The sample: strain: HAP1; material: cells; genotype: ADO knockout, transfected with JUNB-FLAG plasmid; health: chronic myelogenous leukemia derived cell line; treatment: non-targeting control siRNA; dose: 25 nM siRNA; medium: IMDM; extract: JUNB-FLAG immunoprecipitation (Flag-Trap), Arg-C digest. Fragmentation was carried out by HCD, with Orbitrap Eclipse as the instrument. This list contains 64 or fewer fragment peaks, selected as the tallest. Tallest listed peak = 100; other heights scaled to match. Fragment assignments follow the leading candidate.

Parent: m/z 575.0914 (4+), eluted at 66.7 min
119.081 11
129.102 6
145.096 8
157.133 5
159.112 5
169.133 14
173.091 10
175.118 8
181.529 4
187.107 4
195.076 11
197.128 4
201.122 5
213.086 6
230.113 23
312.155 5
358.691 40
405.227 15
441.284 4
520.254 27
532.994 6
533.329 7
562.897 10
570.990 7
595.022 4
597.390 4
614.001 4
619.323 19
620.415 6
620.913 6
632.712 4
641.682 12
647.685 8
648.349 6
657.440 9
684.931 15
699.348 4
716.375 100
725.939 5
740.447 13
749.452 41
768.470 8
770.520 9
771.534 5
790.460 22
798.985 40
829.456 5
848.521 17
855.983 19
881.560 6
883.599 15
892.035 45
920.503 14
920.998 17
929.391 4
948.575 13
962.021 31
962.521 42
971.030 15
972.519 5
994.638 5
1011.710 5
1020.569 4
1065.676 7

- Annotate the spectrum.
  175.118 → y1
213.086 → b2-NH3
230.113 → b2
532.994 → y13^3+
533.329 → y13^3+ isotope
562.897 → y9^2+
595.022 → y15^3+
620.415 → y10^2+
620.913 → y10^2+ isotope
632.712 → y16^3+
657.440 → y5
684.931 → y11^2+
699.348 → b13-NH3^2+
740.447 → y12-H2O^2+
749.452 → y12^2+
770.520 → y6
790.460 → y13-NH3^2+
798.985 → y13^2+
848.521 → y14^2+
883.599 → y7
892.035 → y15^2+
948.575 → y16^2+
1011.710 → y8

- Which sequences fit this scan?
  TQTAISVVEEDLKLLQLKLR
Match probability: 0.99

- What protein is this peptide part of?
  Transport and Golgi organization protein 1 homolog (MIA3, Q5JRA6), residues 1460 to 1479.

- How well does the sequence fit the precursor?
  The calculated m/z is 575.0914, so the error is 0.0 ppm.

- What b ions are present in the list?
  b2.